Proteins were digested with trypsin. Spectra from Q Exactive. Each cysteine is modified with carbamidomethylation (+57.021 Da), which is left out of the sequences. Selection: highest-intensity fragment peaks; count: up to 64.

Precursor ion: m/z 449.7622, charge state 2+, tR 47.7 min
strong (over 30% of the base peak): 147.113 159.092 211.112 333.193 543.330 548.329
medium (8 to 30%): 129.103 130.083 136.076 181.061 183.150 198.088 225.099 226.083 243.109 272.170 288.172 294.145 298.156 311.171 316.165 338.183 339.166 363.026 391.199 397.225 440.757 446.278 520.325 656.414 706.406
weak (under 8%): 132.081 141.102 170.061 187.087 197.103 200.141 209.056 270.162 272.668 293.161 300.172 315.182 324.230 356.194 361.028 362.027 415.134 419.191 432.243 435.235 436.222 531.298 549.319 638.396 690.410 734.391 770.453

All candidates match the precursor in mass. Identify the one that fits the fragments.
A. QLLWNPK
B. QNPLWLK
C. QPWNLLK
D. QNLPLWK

D
The matched b and y ions number 2 for A, 5 for B, 2 for C and 9 for D.

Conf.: very strong
Interpreted peaks: 147.113 = y1; 333.193 = y2; 446.278 = y3; 543.330 = y4; 272.170 = y4^2+; 656.414 = y5; 770.453 = y6; 243.109 = b2; 356.194 = b3; 129.103 = y1-H2O; 315.182 = y2-H2O; 316.165 = y2-NH3; 225.099 = b2-H2O; 226.083 = b2-NH3; 338.183 = b3-H2O; 339.166 = b3-NH3; 435.235 = b4-H2O; 436.222 = b4-NH3; 440.757 = parent-H2O^2+; 300.172 = internal LW; 324.230 = internal LPL; 397.225 = internal PLW; 159.092 = immonium W